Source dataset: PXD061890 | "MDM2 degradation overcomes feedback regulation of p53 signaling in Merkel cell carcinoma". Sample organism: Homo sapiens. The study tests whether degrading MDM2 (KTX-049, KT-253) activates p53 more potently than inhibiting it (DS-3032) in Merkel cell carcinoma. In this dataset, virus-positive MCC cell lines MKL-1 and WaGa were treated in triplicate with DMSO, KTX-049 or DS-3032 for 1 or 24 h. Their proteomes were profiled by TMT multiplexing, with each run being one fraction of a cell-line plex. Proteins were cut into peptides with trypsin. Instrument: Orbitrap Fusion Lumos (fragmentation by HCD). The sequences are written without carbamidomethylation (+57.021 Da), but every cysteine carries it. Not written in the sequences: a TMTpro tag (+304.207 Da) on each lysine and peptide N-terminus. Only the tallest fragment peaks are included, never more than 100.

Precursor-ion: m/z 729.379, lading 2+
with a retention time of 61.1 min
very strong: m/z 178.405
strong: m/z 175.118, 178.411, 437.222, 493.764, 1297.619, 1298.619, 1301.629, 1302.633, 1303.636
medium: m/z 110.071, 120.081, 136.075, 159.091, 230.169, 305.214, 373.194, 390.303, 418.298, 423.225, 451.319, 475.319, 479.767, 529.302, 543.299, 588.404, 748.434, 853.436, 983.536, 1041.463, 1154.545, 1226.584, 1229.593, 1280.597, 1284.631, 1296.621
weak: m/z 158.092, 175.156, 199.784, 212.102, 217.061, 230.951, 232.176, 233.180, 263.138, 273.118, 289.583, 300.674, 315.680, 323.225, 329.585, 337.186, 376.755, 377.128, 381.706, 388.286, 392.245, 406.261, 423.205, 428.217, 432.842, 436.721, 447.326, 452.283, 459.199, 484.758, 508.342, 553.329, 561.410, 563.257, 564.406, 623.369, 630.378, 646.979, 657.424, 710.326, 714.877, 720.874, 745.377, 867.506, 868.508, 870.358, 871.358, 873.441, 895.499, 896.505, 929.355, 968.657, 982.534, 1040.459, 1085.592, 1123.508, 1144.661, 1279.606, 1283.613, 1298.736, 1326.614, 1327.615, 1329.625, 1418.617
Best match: LGLCFSWDR
Chance of being right: 90%
Chemical formula: C60[13C]7H101N15[15N]2O17S | Calculated monoisotopic mass: 1456.7458 Da | Cleavages seen: 7 of 8 | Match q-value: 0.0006 | Neutral mass: 1456.743 Da
Assignments: 120.08 -> F immonium | 158.09 -> y1-NH3 | 159.09 -> W immonium | 175.12 -> y1 | 273.12 -> y2-NH3 | 305.21 -> cleaved tag | 390.30 -> a1 | 418.30 -> b1 | 447.33 -> a2 | 459.20 -> y3-NH3 | 475.32 -> b2 | 563.26 -> y4 | 588.40 -> b3 | 710.33 -> y5 | 748.43 -> b4 | 867.51 -> a5 | 870.36 -> y6 | 895.50 -> b5 | 982.53 -> b6 | 1040.46 -> y8